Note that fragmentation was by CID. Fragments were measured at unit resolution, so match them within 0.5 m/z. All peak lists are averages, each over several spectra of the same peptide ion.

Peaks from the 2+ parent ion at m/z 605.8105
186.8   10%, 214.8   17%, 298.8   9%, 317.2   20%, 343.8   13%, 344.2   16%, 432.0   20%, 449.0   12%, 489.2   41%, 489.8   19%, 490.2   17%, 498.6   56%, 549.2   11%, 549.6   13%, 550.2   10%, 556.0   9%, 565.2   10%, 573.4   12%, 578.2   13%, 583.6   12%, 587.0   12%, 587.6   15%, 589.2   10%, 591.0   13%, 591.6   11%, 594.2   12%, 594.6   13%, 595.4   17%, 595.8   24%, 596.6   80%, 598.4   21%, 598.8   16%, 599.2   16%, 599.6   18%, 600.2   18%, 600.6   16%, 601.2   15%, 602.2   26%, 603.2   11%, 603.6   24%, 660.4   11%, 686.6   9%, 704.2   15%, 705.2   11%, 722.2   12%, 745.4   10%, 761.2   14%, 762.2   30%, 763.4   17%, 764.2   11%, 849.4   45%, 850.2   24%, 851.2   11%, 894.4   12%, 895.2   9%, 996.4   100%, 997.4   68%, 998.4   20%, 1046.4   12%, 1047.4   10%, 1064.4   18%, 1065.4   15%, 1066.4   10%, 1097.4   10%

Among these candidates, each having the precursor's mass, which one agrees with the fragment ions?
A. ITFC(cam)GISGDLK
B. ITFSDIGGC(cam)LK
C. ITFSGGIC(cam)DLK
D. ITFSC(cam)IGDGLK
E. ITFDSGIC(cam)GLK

Final answer: D, ITFSC(cam)IGDGLK. Counting the matched b and y ions gives 8 for A, 9 for B, 10 for C, 15 for D and 9 for E.

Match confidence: 99%
Ion assignments: 317.2 [y3], 344.2 [b3-H2O], 432.0 [y4], 449.0 [b4], 489.2 [y5], 498.6 [y9++], 549.2 [y10++], 596.6 [precursor-H2O++], 602.2 [y6], 603.2 [y6 isotope], 704.2 [b6-H2O], 722.2 [b6], 761.2 [b7-H2O], 762.2 [y7], 849.4 [y8], 894.4 [b8], 996.4 [y9], 997.4 [y9 isotope], 1046.4 [b10-H2O], 1064.4 [b10], 1065.4 [b10 isotope], 1097.4 [y10]